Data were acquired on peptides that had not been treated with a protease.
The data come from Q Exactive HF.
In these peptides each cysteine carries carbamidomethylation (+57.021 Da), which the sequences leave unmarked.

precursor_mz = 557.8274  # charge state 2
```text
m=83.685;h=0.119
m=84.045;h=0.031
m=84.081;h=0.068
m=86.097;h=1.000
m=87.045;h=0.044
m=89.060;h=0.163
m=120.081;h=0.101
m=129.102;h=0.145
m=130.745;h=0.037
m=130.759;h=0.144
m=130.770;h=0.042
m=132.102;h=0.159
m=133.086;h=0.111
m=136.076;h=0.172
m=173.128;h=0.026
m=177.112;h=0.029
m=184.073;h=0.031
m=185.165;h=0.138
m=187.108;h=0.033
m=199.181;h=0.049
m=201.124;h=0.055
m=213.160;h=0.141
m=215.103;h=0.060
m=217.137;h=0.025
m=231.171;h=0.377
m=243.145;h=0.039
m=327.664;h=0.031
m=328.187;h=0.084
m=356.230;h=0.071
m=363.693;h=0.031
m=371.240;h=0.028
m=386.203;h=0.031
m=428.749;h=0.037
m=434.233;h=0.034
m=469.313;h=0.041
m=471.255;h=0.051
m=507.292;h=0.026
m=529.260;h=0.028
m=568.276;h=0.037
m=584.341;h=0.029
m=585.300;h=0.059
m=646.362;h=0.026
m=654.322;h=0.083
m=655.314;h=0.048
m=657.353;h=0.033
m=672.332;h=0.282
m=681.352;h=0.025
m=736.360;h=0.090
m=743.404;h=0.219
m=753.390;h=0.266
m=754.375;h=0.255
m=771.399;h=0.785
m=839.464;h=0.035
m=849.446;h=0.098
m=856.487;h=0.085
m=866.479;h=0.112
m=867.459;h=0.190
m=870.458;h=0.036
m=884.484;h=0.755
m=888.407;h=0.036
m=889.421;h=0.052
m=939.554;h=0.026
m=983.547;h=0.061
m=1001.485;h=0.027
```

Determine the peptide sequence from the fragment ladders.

In neutral form, the 2+ precursor at m/z 557.8274 has a mass of 1113.640 Da.

The b series goes from the N-terminus, and its starting value is a proton (1.007):
b? 243.145: +242.138 = a gap that may be E + L/I, or K + N (this step gives no order)
b? 356.230: +113.085 = L/I
b? 471.255: +115.025 = D
b? 585.300: +114.045 = N
b? 672.332: +87.032 = S
b? 771.399: +99.067 = V
b? 884.484: +113.085 = L/I
b? 983.547: +99.063 = V
Delta mass, final b ion to full peptide (MH+ minus water): 113.09 = L/I

Result: [242.138]LDNSVLVL, incomplete where a mass is shown. Any L could be I.

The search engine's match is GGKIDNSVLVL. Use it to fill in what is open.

- GGK: calculated 242.138, observed 242.138
Its calculated mass is 1113.639 Da, and the precursor gives 1113.640.

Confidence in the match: 0.99
Fragment ions: 84.08 [immonium K-NH3]; 86.10 [immonium L/I]; 132.10 [y1]; 187.11 [internal-SV]; 213.16 [y2-H2O]; 231.17 [y2]; 243.15 [b3]; 327.66 [b7-H2O^2+]; 356.23 [b4]; 386.20 [b8^2+]; 434.23 [b9-NH3^2+]; 471.26 [b5]; 568.28 [b6-NH3]; 585.30 [b6]; 654.32 [b7-H2O]; 672.33 [b7]; 743.40 [a8]; 753.39 [b8-H2O]; 754.38 [b8-NH3]; 771.40 [b8]; 856.49 [a9]; 866.48 [b9-H2O]; 867.46 [b9-NH3]; 884.48 [b9]; 983.55 [b10]